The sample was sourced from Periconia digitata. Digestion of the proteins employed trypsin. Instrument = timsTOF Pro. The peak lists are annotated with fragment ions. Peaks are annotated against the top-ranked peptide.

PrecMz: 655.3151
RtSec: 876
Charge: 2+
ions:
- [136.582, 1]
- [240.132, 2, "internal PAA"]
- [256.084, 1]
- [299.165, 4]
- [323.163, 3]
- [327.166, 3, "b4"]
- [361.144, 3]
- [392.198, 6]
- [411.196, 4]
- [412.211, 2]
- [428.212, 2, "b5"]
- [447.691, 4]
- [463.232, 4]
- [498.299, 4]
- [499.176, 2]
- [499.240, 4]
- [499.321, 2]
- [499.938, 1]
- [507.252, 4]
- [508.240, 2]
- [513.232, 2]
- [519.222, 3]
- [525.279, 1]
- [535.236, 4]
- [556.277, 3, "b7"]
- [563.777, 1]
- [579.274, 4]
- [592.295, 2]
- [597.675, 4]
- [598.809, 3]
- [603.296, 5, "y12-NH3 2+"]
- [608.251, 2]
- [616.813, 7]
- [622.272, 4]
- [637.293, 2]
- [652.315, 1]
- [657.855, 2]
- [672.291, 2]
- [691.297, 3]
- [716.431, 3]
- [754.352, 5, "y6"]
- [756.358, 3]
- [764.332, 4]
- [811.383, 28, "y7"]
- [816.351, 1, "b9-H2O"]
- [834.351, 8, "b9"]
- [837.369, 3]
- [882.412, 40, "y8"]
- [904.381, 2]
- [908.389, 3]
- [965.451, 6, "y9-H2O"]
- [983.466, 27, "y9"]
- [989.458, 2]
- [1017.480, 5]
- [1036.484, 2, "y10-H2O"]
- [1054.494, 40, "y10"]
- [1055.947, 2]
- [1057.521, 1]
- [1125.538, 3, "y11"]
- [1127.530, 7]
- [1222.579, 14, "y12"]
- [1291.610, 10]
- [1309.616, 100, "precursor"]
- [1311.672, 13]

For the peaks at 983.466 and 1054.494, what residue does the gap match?
The observed gap, 71.028, agrees with the residue mass of alanine (A), 71.037.

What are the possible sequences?
SPAATAGYDSIEK (confidence 99%)

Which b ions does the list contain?
b4, b5, b7 and b9.

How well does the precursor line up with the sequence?
The m/z should be 655.3172 in theory, so the error is -3.1 ppm.